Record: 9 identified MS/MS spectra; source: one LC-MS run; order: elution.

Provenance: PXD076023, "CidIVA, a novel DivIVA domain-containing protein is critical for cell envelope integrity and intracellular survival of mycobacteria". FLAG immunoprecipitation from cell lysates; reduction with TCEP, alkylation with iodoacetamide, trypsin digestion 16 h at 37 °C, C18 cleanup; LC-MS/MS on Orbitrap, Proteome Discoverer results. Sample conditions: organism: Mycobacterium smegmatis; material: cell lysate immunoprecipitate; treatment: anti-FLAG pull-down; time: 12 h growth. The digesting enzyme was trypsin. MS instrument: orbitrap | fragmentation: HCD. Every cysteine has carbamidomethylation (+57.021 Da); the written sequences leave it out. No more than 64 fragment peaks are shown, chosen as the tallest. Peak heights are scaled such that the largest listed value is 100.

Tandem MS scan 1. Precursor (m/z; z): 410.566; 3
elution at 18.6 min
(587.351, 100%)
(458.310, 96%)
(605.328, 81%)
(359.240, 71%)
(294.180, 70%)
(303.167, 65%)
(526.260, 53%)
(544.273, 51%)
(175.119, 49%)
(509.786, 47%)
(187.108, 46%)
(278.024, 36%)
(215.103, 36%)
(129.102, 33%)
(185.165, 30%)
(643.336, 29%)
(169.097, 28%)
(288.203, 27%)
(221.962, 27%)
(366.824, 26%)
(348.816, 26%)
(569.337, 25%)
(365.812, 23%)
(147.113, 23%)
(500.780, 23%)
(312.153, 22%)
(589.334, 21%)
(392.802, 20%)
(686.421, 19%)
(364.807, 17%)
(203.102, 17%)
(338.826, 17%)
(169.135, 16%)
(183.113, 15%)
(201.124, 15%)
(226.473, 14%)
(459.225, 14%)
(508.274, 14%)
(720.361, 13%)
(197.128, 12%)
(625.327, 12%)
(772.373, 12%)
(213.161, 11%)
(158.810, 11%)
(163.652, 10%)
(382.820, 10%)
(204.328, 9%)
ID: KQDATVEVAIR [99%]
Elemental formula: C52H92N16O18
Precursor neutral mass: 1228.676 Da
Annotated peaks:
(587.351, 100%) (y(5))
(458.310, 96%) (y(4))
(605.328, 81%) (unknown)
(359.240, 71%) (y(3))
(294.180, 70%) (y(5)^2)
(303.167, 65%) (unknown)
(526.260, 53%) (b(5)-H2O)
(544.273, 51%) (b(5))
(175.119, 49%) (y(1))
(509.786, 47%) (unknown)
(187.108, 46%) (unknown)
(278.024, 36%) (unknown)
(215.103, 36%) (unknown)
(129.102, 33%) (unknown)
(185.165, 30%) (unknown)
(643.336, 29%) (b(6))
(169.097, 28%) (unknown)
(288.203, 27%) (y(2))
(221.962, 27%) (unknown)
(366.824, 26%) (unknown)
(348.816, 26%) (unknown)
(569.337, 25%) (y(5)-H2O)
(365.812, 23%) (unknown)
(147.113, 23%) (unknown)
(500.780, 23%) (unknown)
(312.153, 22%) (unknown)
(589.334, 21%) (unknown)
(392.802, 20%) (unknown)
(686.421, 19%) (y(6))
(364.807, 17%) (unknown)
(203.102, 17%) (unknown)
(338.826, 17%) (unknown)
(169.135, 16%) (unknown)
(183.113, 15%) (internal-TV-H2O)
(201.124, 15%) (internal-TV)
(226.473, 14%) (unknown)
(459.225, 14%) (unknown)
(508.274, 14%) (unknown)
(720.361, 13%) (unknown)
(197.128, 12%) (unknown)
(625.327, 12%) (b(6)-H2O)
(772.373, 12%) (unknown)
(213.161, 11%) (unknown)
(158.810, 11%) (unknown)
(163.652, 10%) (unknown)
(382.820, 10%) (unknown)
(204.328, 9%) (unknown)

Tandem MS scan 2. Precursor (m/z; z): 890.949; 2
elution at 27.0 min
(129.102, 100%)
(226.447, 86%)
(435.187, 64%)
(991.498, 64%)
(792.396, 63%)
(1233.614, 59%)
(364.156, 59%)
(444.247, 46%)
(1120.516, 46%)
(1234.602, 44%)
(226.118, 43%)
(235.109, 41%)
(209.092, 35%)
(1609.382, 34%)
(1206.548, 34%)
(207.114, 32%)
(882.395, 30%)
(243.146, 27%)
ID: AYEAILEAQPNHPEAK [90%]
Elemental formula: C79H121N21O26
Precursor neutral mass: 1779.883 Da
Annotated peaks:
(129.102, 100%) (y(1)-H2O)
(226.447, 86%) (unknown)
(435.187, 64%) (b(4))
(991.498, 64%) (y(9))
(792.396, 63%) (y(7))
(1233.614, 59%) (y(11))
(364.156, 59%) (b(3))
(444.247, 46%) (y(4))
(1120.516, 46%) (unknown)
(1234.602, 44%) (unknown)
(226.118, 43%) (internal-QP)
(235.109, 41%) (b(2))
(209.092, 35%) (unknown)
(1609.382, 34%) (unknown)
(1206.548, 34%) (unknown)
(207.114, 32%) (a(2))
(882.395, 30%) (unknown)
(243.146, 27%) (unknown)

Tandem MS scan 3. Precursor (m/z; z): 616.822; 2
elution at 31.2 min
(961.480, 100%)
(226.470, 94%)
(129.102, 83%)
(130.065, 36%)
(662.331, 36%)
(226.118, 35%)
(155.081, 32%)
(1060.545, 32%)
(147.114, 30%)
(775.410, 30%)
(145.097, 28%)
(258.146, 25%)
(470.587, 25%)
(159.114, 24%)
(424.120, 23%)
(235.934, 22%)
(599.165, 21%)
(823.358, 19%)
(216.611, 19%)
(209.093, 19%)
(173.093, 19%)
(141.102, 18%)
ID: ATVGEISDALEK [90%]
Elemental formula: C52H89N13O21
Precursor neutral mass: 1231.629 Da
Annotated peaks:
(961.480, 100%) (y(9))
(226.470, 94%) (unknown)
(129.102, 83%) (y(1)-H2O)
(130.065, 36%) (unknown)
(662.331, 36%) (y(6))
(226.118, 35%) (unknown)
(155.081, 32%) (b(2)-H2O)
(1060.545, 32%) (y(10))
(147.114, 30%) (y(1))
(775.410, 30%) (y(7))
(145.097, 28%) (a(2))
(258.146, 25%) (y(2)-H2O)
(470.587, 25%) (unknown)
(159.114, 24%) (unknown)
(424.120, 23%) (unknown)
(235.934, 22%) (unknown)
(599.165, 21%) (unknown)
(823.358, 19%) (unknown)
(216.611, 19%) (unknown)
(209.093, 19%) (unknown)
(173.093, 19%) (b(2))
(141.102, 18%) (unknown)

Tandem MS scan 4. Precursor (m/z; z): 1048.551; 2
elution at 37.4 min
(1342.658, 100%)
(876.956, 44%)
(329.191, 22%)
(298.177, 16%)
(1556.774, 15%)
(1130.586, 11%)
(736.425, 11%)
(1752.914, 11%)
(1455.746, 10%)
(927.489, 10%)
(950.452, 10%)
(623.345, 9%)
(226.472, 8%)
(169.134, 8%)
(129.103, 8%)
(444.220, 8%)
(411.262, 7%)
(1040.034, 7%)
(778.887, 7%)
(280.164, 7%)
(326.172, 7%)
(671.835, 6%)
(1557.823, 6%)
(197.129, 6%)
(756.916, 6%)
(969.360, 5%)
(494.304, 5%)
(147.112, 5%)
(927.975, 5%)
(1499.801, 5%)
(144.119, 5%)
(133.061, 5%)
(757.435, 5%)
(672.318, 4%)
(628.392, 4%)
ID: EITPVTLPDGTVVSKDDGPR [90%]
Elemental formula: C90H150N24O33
Precursor neutral mass: 2095.087 Da
Annotated peaks:
(1342.658, 100%) (y(13))
(876.956, 44%) (y(17)^2)
(329.191, 22%) (y(3))
(298.177, 16%) (internal-TPV)
(1556.774, 15%) (y(15))
(1130.586, 11%) (y(11))
(736.425, 11%) (b(7)-H2O)
(1752.914, 11%) (y(17))
(1455.746, 10%) (y(14))
(927.489, 10%) (y(18)^2)
(950.452, 10%) (unknown)
(623.345, 9%) (b(6)-H2O)
(226.472, 8%) (unknown)
(169.134, 8%) (internal-PV-CO)
(129.103, 8%) (unknown)
(444.220, 8%) (y(4))
(411.262, 7%) (internal-ITPV)
(1040.034, 7%) (precursor-NH3^2)
(778.887, 7%) (y(15)^2)
(280.164, 7%) (internal-TPV-H2O)
(326.172, 7%) (b(3)-H2O)
(671.835, 6%) (y(13)^2)
(1557.823, 6%) (unknown)
(197.129, 6%) (internal-PV)
(756.916, 6%) (unknown)
(969.360, 5%) (unknown)
(494.304, 5%) (unknown)
(147.112, 5%) (unknown)
(927.975, 5%) (unknown)
(1499.801, 5%) (unknown)
(144.119, 5%) (unknown)
(133.061, 5%) (unknown)
(757.435, 5%) (unknown)
(672.318, 4%) (unknown)
(628.392, 4%) (unknown)

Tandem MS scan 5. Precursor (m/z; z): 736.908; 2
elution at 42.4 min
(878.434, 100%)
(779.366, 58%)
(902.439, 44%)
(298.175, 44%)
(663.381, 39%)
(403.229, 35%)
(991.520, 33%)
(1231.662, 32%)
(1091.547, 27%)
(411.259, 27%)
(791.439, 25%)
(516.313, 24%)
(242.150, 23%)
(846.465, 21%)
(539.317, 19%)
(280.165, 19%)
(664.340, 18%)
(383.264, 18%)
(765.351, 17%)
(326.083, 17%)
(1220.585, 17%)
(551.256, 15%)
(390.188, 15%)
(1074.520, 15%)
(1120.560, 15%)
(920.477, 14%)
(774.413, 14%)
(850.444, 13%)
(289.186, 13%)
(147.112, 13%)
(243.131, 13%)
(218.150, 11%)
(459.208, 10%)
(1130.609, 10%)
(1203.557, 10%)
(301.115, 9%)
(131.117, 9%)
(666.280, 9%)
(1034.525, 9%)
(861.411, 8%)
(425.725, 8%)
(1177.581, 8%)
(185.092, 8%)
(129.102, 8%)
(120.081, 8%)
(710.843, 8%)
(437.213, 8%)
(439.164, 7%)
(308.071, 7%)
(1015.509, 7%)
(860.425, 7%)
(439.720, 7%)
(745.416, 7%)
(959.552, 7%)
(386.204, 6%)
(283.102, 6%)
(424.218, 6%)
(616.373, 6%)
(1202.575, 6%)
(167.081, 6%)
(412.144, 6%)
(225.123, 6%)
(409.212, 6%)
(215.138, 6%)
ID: LQTGNLTELINTR [90%]
Elemental formula: C62H109N19O22
Precursor neutral mass: 1471.801 Da
Annotated peaks:
(878.434, 100%) (unknown)
(779.366, 58%) (unknown)
(902.439, 44%) (unknown)
(298.175, 44%) (unknown)
(663.381, 39%) (unknown)
(403.229, 35%) (unknown)
(991.520, 33%) (unknown)
(1231.662, 32%) (y(11))
(1091.547, 27%) (unknown)
(411.259, 27%) (unknown)
(791.439, 25%) (unknown)
(516.313, 24%) (unknown)
(242.150, 23%) (b(2))
(846.465, 21%) (y(7))
(539.317, 19%) (unknown)
(280.165, 19%) (unknown)
(664.340, 18%) (unknown)
(383.264, 18%) (unknown)
(765.351, 17%) (unknown)
(326.083, 17%) (unknown)
(1220.585, 17%) (unknown)
(551.256, 15%) (unknown)
(390.188, 15%) (unknown)
(1074.520, 15%) (unknown)
(1120.560, 15%) (unknown)
(920.477, 14%) (unknown)
(774.413, 14%) (unknown)
(850.444, 13%) (unknown)
(289.186, 13%) (unknown)
(147.112, 13%) (unknown)
(243.131, 13%) (unknown)
(218.150, 11%) (unknown)
(459.208, 10%) (unknown)
(1130.609, 10%) (y(10))
(1203.557, 10%) (unknown)
(301.115, 9%) (unknown)
(131.117, 9%) (unknown)
(666.280, 9%) (unknown)
(1034.525, 9%) (unknown)
(861.411, 8%) (unknown)
(425.725, 8%) (unknown)
(1177.581, 8%) (unknown)
(185.092, 8%) (unknown)
(129.102, 8%) (unknown)
(120.081, 8%) (unknown)
(710.843, 8%) (unknown)
(437.213, 8%) (unknown)
(439.164, 7%) (unknown)
(308.071, 7%) (unknown)
(1015.509, 7%) (unknown)
(860.425, 7%) (unknown)
(439.720, 7%) (unknown)
(745.416, 7%) (y(6))
(959.552, 7%) (y(8))
(386.204, 6%) (unknown)
(283.102, 6%) (unknown)
(424.218, 6%) (unknown)
(616.373, 6%) (y(5))
(1202.575, 6%) (unknown)
(167.081, 6%) (unknown)
(412.144, 6%) (unknown)
(225.123, 6%) (b(2)-NH3)
(409.212, 6%) (unknown)
(215.138, 6%) (unknown)
Another precursor seems to contribute: LGEHNIDVLEGNEQFINAAK (3+), giving y(1) at 147.112, y(2) at 218.150, y(3) at 289.186, y(4) at 403.229, b(4) at 437.213, y(5) at 516.313, b(5) at 551.256, y(6) at 663.381, b(6) at 664.340, b(7) at 779.366, y(7) at 791.439, b(8) at 878.434, y(8) at 920.477, b(9) at 991.520, y(9) at 1034.525, y(10) at 1091.547, b(10) at 1120.560, b(11) at 1177.581, y(11) at 1220.585

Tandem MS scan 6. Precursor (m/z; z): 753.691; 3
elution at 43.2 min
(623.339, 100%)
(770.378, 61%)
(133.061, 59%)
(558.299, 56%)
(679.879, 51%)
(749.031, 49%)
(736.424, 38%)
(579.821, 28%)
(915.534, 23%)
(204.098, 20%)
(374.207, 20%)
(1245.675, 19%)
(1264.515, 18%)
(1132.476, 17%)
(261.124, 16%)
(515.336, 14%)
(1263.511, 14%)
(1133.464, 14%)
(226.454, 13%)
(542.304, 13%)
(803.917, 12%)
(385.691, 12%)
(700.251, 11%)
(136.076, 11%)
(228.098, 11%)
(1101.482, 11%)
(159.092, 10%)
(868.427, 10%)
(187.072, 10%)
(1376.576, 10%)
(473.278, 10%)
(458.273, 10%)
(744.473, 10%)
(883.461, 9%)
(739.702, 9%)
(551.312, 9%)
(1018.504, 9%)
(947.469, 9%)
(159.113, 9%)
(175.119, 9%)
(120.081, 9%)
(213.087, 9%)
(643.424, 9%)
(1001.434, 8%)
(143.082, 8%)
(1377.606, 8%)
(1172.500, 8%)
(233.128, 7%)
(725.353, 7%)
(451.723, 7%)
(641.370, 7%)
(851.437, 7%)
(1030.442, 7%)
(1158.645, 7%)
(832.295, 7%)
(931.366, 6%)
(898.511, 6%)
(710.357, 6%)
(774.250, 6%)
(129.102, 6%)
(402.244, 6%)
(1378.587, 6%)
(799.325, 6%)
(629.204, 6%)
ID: GFQSIHESDMMLLPDPNTAR [90%]
Elemental formula: C96H151N27O32S2
Precursor neutral mass: 2258.051 Da
Annotated peaks:
(623.339, 100%) (unknown)
(770.378, 61%) (y(7))
(133.061, 59%) (unknown)
(558.299, 56%) (y(5))
(679.879, 51%) (unknown)
(749.031, 49%) (unknown)
(736.424, 38%) (unknown)
(579.821, 28%) (unknown)
(915.534, 23%) (unknown)
(204.098, 20%) (unknown)
(374.207, 20%) (unknown)
(1245.675, 19%) (unknown)
(1264.515, 18%) (b(11) iso1)
(1132.476, 17%) (b(10))
(261.124, 16%) (unknown)
(515.336, 14%) (unknown)
(1263.511, 14%) (b(11))
(1133.464, 14%) (unknown)
(226.454, 13%) (unknown)
(542.304, 13%) (unknown)
(803.917, 12%) (unknown)
(385.691, 12%) (y(7)^2)
(700.251, 11%) (unknown)
(136.076, 11%) (unknown)
(228.098, 11%) (unknown)
(1101.482, 11%) (unknown)
(159.092, 10%) (unknown)
(868.427, 10%) (unknown)
(187.072, 10%) (unknown)
(1376.576, 10%) (unknown)
(473.278, 10%) (unknown)
(458.273, 10%) (unknown)
(744.473, 10%) (unknown)
(883.461, 9%) (y(8))
(739.702, 9%) (unknown)
(551.312, 9%) (unknown)
(1018.504, 9%) (unknown)
(947.469, 9%) (unknown)
(159.113, 9%) (unknown)
(175.119, 9%) (y(1))
(120.081, 9%) (imm. F)
(213.087, 9%) (unknown)
(643.424, 9%) (unknown)
(1001.434, 8%) (b(9))
(143.082, 8%) (unknown)
(1377.606, 8%) (unknown)
(1172.500, 8%) (unknown)
(233.128, 7%) (unknown)
(725.353, 7%) (unknown)
(451.723, 7%) (unknown)
(641.370, 7%) (unknown)
(851.437, 7%) (unknown)
(1030.442, 7%) (unknown)
(1158.645, 7%) (unknown)
(832.295, 7%) (unknown)
(931.366, 6%) (unknown)
(898.511, 6%) (unknown)
(710.357, 6%) (unknown)
(774.250, 6%) (unknown)
(129.102, 6%) (unknown)
(402.244, 6%) (unknown)
(1378.587, 6%) (unknown)
(799.325, 6%) (unknown)
(629.204, 6%) (unknown)

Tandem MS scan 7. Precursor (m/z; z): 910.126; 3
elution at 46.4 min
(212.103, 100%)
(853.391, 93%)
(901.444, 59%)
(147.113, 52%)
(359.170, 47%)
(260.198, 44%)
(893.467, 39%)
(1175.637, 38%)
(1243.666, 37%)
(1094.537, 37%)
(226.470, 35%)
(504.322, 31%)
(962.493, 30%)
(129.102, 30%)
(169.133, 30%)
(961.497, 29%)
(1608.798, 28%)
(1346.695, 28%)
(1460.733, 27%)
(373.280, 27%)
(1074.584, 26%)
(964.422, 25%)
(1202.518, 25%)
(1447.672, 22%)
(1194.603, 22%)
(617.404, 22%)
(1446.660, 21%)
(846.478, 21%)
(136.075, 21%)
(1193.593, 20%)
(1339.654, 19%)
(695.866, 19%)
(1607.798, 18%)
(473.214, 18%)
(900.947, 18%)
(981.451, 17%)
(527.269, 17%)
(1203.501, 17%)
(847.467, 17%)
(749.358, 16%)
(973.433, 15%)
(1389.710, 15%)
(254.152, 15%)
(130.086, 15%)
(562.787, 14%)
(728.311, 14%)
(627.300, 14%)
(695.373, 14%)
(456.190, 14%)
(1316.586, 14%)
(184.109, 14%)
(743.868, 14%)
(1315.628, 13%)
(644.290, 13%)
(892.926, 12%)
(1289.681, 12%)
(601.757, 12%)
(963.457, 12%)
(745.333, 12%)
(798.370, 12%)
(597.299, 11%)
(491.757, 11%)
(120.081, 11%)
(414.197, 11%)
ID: AGEGVVNPDGTLTAGPVVLQPEEYTSK [90%]
Elemental formula: C119H190N30O43
Precursor neutral mass: 2727.356 Da
Annotated peaks:
(212.103, 100%) (unknown)
(853.391, 93%) (y(7))
(901.444, 59%) (unknown)
(147.113, 52%) (y(1))
(359.170, 47%) (unknown)
(260.198, 44%) (unknown)
(893.467, 39%) (unknown)
(1175.637, 38%) (unknown)
(1243.666, 37%) (unknown)
(1094.537, 37%) (y(9))
(226.470, 35%) (unknown)
(504.322, 31%) (unknown)
(962.493, 30%) (unknown)
(129.102, 30%) (y(1)-H2O)
(169.133, 30%) (unknown)
(961.497, 29%) (unknown)
(1608.798, 28%) (unknown)
(1346.695, 28%) (unknown)
(1460.733, 27%) (unknown)
(373.280, 27%) (unknown)
(1074.584, 26%) (unknown)
(964.422, 25%) (y(8)-NH3)
(1202.518, 25%) (unknown)
(1447.672, 22%) (unknown)
(1194.603, 22%) (y(10) iso1)
(617.404, 22%) (unknown)
(1446.660, 21%) (unknown)
(846.478, 21%) (unknown)
(136.075, 21%) (imm. Y)
(1193.593, 20%) (y(10))
(1339.654, 19%) (b(15))
(695.866, 19%) (unknown)
(1607.798, 18%) (unknown)
(473.214, 18%) (unknown)
(900.947, 18%) (unknown)
(981.451, 17%) (y(8))
(527.269, 17%) (unknown)
(1203.501, 17%) (unknown)
(847.467, 17%) (unknown)
(749.358, 16%) (unknown)
(973.433, 15%) (unknown)
(1389.710, 15%) (y(12))
(254.152, 15%) (unknown)
(130.086, 15%) (y(1)-NH3)
(562.787, 14%) (unknown)
(728.311, 14%) (unknown)
(627.300, 14%) (b(7))
(695.373, 14%) (y(12)^2)
(456.190, 14%) (unknown)
(1316.586, 14%) (unknown)
(184.109, 14%) (unknown)
(743.868, 14%) (unknown)
(1315.628, 13%) (unknown)
(644.290, 13%) (unknown)
(892.926, 12%) (unknown)
(1289.681, 12%) (unknown)
(601.757, 12%) (unknown)
(963.457, 12%) (y(8)-H2O)
(745.333, 12%) (unknown)
(798.370, 12%) (unknown)
(597.299, 11%) (y(10)^2)
(491.757, 11%) (unknown)
(120.081, 11%) (unknown)
(414.197, 11%) (b(5))

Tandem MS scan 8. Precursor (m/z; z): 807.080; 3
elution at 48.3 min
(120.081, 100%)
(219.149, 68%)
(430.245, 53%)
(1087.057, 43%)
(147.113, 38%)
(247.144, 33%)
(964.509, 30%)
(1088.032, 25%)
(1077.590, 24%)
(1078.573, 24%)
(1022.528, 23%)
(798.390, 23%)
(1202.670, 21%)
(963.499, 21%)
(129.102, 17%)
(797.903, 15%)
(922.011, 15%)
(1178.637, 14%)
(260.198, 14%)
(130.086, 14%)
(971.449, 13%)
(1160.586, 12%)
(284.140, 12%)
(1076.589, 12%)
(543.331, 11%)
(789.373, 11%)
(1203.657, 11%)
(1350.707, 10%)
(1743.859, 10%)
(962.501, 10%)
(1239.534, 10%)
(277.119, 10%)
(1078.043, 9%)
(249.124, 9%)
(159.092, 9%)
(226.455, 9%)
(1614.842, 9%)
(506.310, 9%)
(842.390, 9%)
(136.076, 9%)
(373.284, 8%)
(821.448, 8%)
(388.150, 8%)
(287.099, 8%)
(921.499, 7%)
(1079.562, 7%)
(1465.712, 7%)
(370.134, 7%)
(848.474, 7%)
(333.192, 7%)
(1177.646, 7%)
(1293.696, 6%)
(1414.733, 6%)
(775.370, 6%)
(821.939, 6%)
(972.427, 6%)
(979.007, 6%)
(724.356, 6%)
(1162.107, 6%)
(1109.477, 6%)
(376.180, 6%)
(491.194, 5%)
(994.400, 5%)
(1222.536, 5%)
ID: VFESDTVARPDPSTFQVLPWK [99%]
Elemental formula: C112H167N27O33
Precursor neutral mass: 2418.218 Da
Annotated peaks:
(120.081, 100%) (imm. F)
(219.149, 68%) (a(2))
(430.245, 53%) (y(3))
(1087.057, 43%) (y(19)^2)
(147.113, 38%) (y(1))
(247.144, 33%) (b(2))
(964.509, 30%) (unknown)
(1088.032, 25%) (unknown)
(1077.590, 24%) (unknown)
(1078.573, 24%) (unknown)
(1022.528, 23%) (y(18)^2)
(798.390, 23%) (unknown)
(1202.670, 21%) (y(10))
(963.499, 21%) (unknown)
(129.102, 17%) (y(1)-H2O)
(797.903, 15%) (unknown)
(922.011, 15%) (unknown)
(1178.637, 14%) (unknown)
(260.198, 14%) (unknown)
(130.086, 14%) (y(1)-NH3)
(971.449, 13%) (unknown)
(1160.586, 12%) (y(20)^2)
(284.140, 12%) (internal-PW)
(1076.589, 12%) (unknown)
(543.331, 11%) (y(4))
(789.373, 11%) (unknown)
(1203.657, 11%) (unknown)
(1350.707, 10%) (unknown)
(1743.859, 10%) (unknown)
(962.501, 10%) (unknown)
(1239.534, 10%) (unknown)
(277.119, 10%) (internal-FE)
(1078.043, 9%) (y(19)-H2O^2)
(249.124, 9%) (internal-TF)
(159.092, 9%) (imm. W)
(226.455, 9%) (unknown)
(1614.842, 9%) (unknown)
(506.310, 9%) (unknown)
(842.390, 9%) (unknown)
(136.076, 9%) (unknown)
(373.284, 8%) (unknown)
(821.448, 8%) (y(14)^2)
(388.150, 8%) (unknown)
(287.099, 8%) (unknown)
(921.499, 7%) (y(16)^2)
(1079.562, 7%) (unknown)
(1465.712, 7%) (unknown)
(370.134, 7%) (unknown)
(848.474, 7%) (unknown)
(333.192, 7%) (y(2))
(1177.646, 7%) (unknown)
(1293.696, 6%) (unknown)
(1414.733, 6%) (y(12))
(775.370, 6%) (unknown)
(821.939, 6%) (unknown)
(972.427, 6%) (unknown)
(979.007, 6%) (y(17)^2)
(724.356, 6%) (unknown)
(1162.107, 6%) (unknown)
(1109.477, 6%) (unknown)
(376.180, 6%) (b(3))
(491.194, 5%) (unknown)
(994.400, 5%) (unknown)
(1222.536, 5%) (unknown)

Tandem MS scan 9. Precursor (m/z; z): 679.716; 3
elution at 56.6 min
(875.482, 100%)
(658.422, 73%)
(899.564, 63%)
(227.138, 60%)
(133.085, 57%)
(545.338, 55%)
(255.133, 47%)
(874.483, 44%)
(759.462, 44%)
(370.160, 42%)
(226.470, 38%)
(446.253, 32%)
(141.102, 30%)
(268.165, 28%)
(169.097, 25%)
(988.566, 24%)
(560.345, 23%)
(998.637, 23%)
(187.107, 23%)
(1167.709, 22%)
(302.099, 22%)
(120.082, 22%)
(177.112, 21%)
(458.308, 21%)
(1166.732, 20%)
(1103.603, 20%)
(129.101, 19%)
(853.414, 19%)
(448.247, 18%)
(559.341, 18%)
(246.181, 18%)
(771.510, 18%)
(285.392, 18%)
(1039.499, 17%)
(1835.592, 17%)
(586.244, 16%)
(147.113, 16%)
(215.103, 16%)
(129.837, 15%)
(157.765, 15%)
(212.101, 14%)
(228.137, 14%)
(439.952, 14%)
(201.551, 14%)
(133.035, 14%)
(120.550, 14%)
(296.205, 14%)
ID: ADDIGAGAVTPAVGALLSVLAR [90%]
Elemental formula: C89H153N25O29
Precursor neutral mass: 2036.126 Da
Annotated peaks:
(875.482, 100%) (unknown)
(658.422, 73%) (y(6))
(899.564, 63%) (y(9))
(227.138, 60%) (unknown)
(133.085, 57%) (unknown)
(545.338, 55%) (y(5))
(255.133, 47%) (unknown)
(874.483, 44%) (unknown)
(759.462, 44%) (unknown)
(370.160, 42%) (unknown)
(226.470, 38%) (unknown)
(446.253, 32%) (unknown)
(141.102, 30%) (unknown)
(268.165, 28%) (internal-PAV)
(169.097, 25%) (unknown)
(988.566, 24%) (unknown)
(560.345, 23%) (unknown)
(998.637, 23%) (y(10))
(187.107, 23%) (unknown)
(1167.709, 22%) (unknown)
(302.099, 22%) (b(3))
(120.082, 22%) (unknown)
(177.112, 21%) (unknown)
(458.308, 21%) (y(4))
(1166.732, 20%) (y(12))
(1103.603, 20%) (unknown)
(129.101, 19%) (unknown)
(853.414, 19%) (b(10)-H2O)
(448.247, 18%) (unknown)
(559.341, 18%) (unknown)
(246.181, 18%) (unknown)
(771.510, 18%) (y(7))
(285.392, 18%) (unknown)
(1039.499, 17%) (b(12))
(1835.592, 17%) (unknown)
(586.244, 16%) (unknown)
(147.113, 16%) (unknown)
(215.103, 16%) (unknown)
(129.837, 15%) (unknown)
(157.765, 15%) (unknown)
(212.101, 14%) (unknown)
(228.137, 14%) (unknown)
(439.952, 14%) (unknown)
(201.551, 14%) (unknown)
(133.035, 14%) (unknown)
(120.550, 14%) (unknown)
(296.205, 14%) (unknown)